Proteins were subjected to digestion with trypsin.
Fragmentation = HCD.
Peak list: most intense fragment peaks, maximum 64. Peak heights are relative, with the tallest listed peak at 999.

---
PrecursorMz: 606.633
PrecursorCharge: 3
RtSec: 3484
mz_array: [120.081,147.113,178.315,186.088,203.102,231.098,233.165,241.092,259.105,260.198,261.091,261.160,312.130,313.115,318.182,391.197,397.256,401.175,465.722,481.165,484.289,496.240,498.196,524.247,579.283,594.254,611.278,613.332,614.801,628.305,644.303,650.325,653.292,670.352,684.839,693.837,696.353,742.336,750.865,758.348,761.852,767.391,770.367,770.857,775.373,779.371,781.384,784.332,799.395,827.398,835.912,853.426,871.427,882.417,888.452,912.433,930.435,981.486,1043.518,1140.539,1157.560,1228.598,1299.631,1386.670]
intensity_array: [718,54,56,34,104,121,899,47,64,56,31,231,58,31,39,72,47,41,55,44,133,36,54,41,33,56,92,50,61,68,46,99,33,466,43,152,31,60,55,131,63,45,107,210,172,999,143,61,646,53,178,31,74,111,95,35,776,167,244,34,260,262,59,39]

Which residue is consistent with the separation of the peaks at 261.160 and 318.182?
The gap equals 57.022 and corresponds to glycine (G), which has a residue mass of 57.021.

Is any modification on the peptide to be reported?
None.

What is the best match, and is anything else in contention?
FLGNSAANLMEGESHLK
Match confidence: 99%
Alternative assignments: n/a

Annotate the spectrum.
120.081 -> F immonium | 147.113 -> y1 | 186.088 -> internal-AN | 233.165 -> a2 | 241.092 -> internal-GNS-H2O | 259.105 -> internal-GNS | 260.198 -> y2 | 261.091 -> internal-ME | 261.160 -> b2 | 318.182 -> b3 | 391.197 -> y7-H2O 2+ | 397.256 -> y3 | 465.722 -> y8 2+ | 484.289 -> y4 | 579.283 -> y10 2+ | 613.332 -> y5 | 614.801 -> y11 2+ | 644.303 -> b7-NH3 | 650.325 -> y12 2+ | 670.352 -> y6 | 684.839 -> y13-H2O 2+ | 693.837 -> y13 2+ | 750.865 -> y14 2+ | 758.348 -> b8-NH3 | 770.367 -> y15-H2O 2+ | 775.373 -> b8 | 779.371 -> y15 2+ | 781.384 -> y7-H2O | 799.395 -> y7 | 835.912 -> y16 2+ | 871.427 -> b9-NH3 | 888.452 -> b9 | 912.433 -> y8-H2O | 930.435 -> y8 | 1043.518 -> y9 | 1140.539 -> y10-NH3 | 1157.560 -> y10 | 1228.598 -> y11 | 1299.631 -> y12 | 1386.670 -> y13

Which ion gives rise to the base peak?
At m/z 779.371 the ion is y15 2+, which denotes the last 15 residues (GNSAANLMEGESHLK), charge 2+.

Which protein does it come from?
BY PROTMAP: gi|472581227|gb|EMS18971.1| oxysterol binding protein [Rhodosporidium toruloides NP11] gi|647399977|emb|CDR45006.1| RHTO0S10e04104g1_1 [Rhodosporidium toruloides] (FGENESH: predicted gene_6.235, A0A0K3CFV4, Rhodotorula toruloides), residues 202 to 218 (shared; other genes: 1).

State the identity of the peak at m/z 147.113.
m/z 147.113 represents y1, namely the last residue (K), charge 1+.